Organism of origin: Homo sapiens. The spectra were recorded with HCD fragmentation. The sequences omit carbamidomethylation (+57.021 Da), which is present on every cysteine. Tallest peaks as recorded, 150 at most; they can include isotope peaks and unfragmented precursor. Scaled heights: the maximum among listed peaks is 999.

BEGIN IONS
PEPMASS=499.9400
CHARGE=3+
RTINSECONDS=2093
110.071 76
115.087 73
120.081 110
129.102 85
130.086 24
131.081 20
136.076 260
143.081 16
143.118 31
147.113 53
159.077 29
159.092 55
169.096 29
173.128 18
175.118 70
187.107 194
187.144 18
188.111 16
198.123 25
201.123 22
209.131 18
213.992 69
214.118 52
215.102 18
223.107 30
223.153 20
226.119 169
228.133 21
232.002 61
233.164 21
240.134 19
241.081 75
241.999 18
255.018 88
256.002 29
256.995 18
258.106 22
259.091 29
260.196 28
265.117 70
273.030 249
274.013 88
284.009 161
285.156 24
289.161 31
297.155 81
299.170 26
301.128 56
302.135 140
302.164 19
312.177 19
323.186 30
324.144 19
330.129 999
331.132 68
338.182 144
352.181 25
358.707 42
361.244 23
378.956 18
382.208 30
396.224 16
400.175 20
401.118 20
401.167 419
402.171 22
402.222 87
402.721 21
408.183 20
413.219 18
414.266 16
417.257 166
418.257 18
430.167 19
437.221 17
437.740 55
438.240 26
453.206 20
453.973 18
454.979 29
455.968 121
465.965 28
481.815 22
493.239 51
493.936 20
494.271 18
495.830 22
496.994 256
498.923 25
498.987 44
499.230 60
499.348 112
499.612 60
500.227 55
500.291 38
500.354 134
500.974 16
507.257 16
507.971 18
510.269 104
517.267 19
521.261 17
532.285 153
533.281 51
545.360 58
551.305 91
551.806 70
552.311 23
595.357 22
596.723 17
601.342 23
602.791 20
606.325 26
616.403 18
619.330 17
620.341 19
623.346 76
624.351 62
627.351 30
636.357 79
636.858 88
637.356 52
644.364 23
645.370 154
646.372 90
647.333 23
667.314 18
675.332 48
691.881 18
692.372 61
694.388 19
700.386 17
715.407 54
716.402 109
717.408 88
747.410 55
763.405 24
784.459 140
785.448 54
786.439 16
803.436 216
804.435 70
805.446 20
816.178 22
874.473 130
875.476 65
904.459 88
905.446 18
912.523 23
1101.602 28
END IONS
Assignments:
y1 +K: 147.113
y3 +NR: 417.257
y3^2: 209.131
y4 +D: 532.285
y5 +L: 645.370
y5^2: 323.186
y6 +A: 716.402
y6^2: 358.707
y7 +S: 803.436
y7^2: 402.222
y8 +A: 874.473
y8^2: 437.740
y11 +GGL: 1101.602
y11^2: 551.305
y13^2 +AV: 636.357
y14^2 +Q: 700.386
b2 +PQ: 226.119
b3 +A: 297.155
b4 +V: 396.224
b6 +GG: 510.269
b7 +L: 623.346
b8 +A: 694.388
y1-H2O: 129.102
y1-NH3: 130.086
y5-H2O: 627.351
b6-NH3: 493.239
b7-NH3: 606.325
b9-H2O: 763.405
a2: 198.123
a7: 595.357
parent-NH3^3: 493.936
parent^3: 499.612
internal-VGG: 214.118
internal-AVG: 228.133
internal-AVGG: 285.156
internal-QAV: 299.170
y7^2 iso1: 402.721
y3 iso1: 418.257
y8^2 iso1: 438.240
parent-NH3^3 iso1: 494.271
y11^2 iso1: 551.806
y11^2 iso2: 552.311
b7 iso1: 624.351
y13^2 iso1: 636.858
y13^2 iso2: 637.356
y5 iso1: 646.372
y6 iso1: 717.408
y7 iso1: 804.435
y7 iso2: 805.446
y8 iso1: 875.476
Ranked matches: {"PQAVGGLASALDNRK at M+1": "90%"}
Calculated monoisotopic mass: 1495.8107 Da; Intensity explained: 33%; Cleavages seen: 12 of 14; Protein match: TOM1-like protein 2 (TOM1L2, Q6ZVM7); Location: 407-421